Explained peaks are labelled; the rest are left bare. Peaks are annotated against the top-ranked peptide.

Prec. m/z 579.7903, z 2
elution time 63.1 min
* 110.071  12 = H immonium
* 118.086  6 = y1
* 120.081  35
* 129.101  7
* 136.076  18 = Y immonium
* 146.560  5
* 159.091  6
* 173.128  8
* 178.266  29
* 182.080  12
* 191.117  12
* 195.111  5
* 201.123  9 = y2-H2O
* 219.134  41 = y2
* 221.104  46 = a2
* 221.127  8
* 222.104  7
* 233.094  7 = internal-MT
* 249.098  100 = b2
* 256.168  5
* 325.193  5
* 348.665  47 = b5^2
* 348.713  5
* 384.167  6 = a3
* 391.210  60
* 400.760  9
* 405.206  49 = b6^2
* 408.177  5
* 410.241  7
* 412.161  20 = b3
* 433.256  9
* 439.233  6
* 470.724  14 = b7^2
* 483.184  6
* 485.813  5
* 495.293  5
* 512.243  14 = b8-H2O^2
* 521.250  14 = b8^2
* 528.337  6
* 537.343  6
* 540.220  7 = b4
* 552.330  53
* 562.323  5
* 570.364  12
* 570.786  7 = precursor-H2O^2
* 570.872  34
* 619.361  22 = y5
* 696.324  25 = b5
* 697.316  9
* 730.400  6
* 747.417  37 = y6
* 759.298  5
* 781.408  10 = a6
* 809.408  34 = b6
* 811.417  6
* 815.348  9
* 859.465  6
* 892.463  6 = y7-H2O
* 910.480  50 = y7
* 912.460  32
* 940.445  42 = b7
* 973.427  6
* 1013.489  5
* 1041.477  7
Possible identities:
- [Gln->pyro-Glu]-QHYQRLMTV 99%
Mods: cyclisation to pyroglutamate on the N-terminus
Calculated monoisotopic mass: 1157.5652 Da
Matched intensity: 58%
From protein: DENN domain-containing protein 5A (DENND5A, Q6IQ26)
Location: 316-324

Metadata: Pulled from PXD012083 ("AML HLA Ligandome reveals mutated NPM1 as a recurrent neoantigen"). Taxon: Homo sapiens. Cell lysis, HLA class I capture with W6/32 or HLA-DR capture with L243 on Protein A Sepharose, acetic acid elution, MWCO filtration, C18 StageTip desalting; nanoLC-MS/MS on in-house C18 columns, Orbitrap Elite (patients) or Fusion Lumos (cell lines). The peptides were analyzed without enzymatic digestion. The fragments were produced by HCD.